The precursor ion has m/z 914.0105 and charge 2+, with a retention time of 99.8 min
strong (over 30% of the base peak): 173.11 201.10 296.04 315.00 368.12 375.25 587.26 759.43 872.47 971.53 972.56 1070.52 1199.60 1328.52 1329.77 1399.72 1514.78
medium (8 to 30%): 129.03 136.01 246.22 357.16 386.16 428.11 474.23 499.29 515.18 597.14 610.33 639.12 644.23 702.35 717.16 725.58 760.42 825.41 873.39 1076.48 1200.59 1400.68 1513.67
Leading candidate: LSINAEEVVLGDLVEVK
Conf.: 0.99
Modifications: none
Formula: C81H139N19O28
Precursor error: +1.5 ppm
Backbone bonds with an ion: 14 of 16
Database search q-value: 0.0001
Stretches of unproven order: L1-S2, V16-K17
Labelled peaks:
y2	246.22
y3	375.25
y4	474.23
y5	587.26
y6	702.35
y7	759.43
y8	872.47
y9	971.53
y10	1070.52
y11	1199.60
y12	1328.52
y13	1399.72
y14	1513.67
b2	201.10
b4	428.11
b5	499.29
y1-H2O	129.03
y3-H2O	357.16
b3-H2O	296.04
b6-H2O	610.33
a2	173.11
y7 M+1	760.42
y8 M+1	873.39
y9 M+1	972.56
y11 M+1	1200.59
y13 M+1	1400.68

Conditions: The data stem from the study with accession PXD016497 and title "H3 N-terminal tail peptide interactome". The analysed material came from Xenopus laevis. Recorded for this sample: material: egg extract; extract: biotinylated H3.3 N-terminal tail peptide pull-down, streptavidin beads. The digestion used trypsin. These are HCD spectra acquired on Orbitrap Fusion. Fragment m/z values are accurate only to about 0.5.